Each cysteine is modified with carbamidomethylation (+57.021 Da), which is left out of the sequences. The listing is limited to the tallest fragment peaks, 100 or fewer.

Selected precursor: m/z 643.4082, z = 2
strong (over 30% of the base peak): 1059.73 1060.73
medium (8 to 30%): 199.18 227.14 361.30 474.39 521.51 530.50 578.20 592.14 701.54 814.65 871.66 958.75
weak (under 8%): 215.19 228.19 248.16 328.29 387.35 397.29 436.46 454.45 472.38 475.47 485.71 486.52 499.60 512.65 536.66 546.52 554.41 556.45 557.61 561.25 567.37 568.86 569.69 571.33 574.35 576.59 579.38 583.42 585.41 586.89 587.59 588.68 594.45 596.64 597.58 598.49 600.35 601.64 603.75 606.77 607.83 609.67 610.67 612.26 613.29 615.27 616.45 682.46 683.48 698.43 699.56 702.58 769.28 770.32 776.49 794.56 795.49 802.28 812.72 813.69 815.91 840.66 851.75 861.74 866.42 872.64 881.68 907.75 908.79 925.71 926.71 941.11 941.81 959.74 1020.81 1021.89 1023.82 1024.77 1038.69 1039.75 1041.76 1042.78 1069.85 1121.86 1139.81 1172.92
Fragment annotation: y2 = 248.16; y3 = 361.30; y4 = 474.39; y6 = 701.54; y7 = 814.65; y8 = 871.66; y9 = 958.75; y10 = 1059.73; y10++ = 530.50; b2 = 227.14; b3 = 328.29; b5 = 472.38; b6 = 585.41; b7 = 699.56; b8 = 812.72; b9 = 925.71; b10 = 1038.69; b11 = 1139.81; y10-H2O = 1041.76; y10-NH3 = 1042.78; y10-H2O++ = 521.51; y11-H2O++ = 578.20; b4-H2O = 397.29; b6-H2O = 567.37; b7-NH3 = 682.46; b8-H2O = 794.56; b10-H2O = 1020.81; a2 = 199.18; y4 isotope = 475.47; y6 isotope = 702.58; b8 isotope = 813.69; y8 isotope = 872.64; b9 isotope = 926.71; y9 isotope = 959.74; b10-H2O isotope = 1021.89; b10 isotope = 1039.75; y10 isotope = 1060.73
Putative peptide: IITSGLNILLTK
Conf.: 99%
Chemical formula: C59H108N14O17
Mass error: +0.1 ppm
Matched intensity: 71%
Bonds covered: 10 of 11
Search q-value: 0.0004
Protein match: Small ribosomal subunit protein uS11 (rpsK, Q601J0)
Precursor neutral mass: 1284.802 Da
Residues the ladder does not order: none

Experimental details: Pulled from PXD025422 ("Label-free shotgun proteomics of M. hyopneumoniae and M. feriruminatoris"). Species listed for the study: Mesomycoplasma hyopneumoniae 232 and Mycoplasma feriruminatoris. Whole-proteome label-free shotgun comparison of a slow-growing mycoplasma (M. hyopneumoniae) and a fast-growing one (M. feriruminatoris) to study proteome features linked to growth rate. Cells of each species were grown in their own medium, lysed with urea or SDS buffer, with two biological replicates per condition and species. Conditions of this sample: strain: 232; material: cells; medium: Hayflick medium without glucose with 0.5% sodium pyruvate; time: 48 h growth. Proteins were subjected to digestion with trypsin. Acquisition: CID on LTQ Orbitrap Velos. MS2 resolution: low (0.5 m/z tolerance).